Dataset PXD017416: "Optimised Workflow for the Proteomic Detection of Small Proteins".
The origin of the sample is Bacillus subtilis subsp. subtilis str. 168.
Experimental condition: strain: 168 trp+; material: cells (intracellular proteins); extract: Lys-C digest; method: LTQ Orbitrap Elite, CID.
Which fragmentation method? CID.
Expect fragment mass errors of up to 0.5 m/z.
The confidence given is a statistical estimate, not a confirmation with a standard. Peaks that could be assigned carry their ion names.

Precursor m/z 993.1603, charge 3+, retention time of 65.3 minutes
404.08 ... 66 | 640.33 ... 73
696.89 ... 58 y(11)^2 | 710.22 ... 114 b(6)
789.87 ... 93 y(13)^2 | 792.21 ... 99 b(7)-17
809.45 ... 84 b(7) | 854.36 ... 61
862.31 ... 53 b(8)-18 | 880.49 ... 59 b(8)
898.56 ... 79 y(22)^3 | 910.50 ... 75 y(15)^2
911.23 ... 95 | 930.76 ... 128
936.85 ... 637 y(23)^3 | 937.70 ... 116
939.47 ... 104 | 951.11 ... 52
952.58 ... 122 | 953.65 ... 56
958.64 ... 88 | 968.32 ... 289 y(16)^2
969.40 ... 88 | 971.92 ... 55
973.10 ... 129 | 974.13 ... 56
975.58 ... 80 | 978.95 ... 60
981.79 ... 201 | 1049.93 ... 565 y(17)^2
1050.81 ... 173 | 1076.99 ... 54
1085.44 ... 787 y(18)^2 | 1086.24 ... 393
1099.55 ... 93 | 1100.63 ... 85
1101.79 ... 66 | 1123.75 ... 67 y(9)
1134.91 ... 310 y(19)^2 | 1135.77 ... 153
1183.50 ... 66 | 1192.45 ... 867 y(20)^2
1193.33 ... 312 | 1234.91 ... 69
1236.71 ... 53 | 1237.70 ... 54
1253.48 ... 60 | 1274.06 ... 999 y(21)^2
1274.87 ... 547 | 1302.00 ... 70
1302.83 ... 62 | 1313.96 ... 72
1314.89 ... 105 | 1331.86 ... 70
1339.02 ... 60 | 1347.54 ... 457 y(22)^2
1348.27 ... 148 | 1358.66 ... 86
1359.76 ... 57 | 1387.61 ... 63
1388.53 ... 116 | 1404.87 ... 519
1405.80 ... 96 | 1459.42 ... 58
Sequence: AVNFYDVAYDLENALRGSEE(+57.02)FTRLK
Reliability: 0.35
Other contenders: AVNFYDVAYDLENALRGSE(+57.02)EFTRLK (prob. 0.35)
Observed mass: 2976.459 Da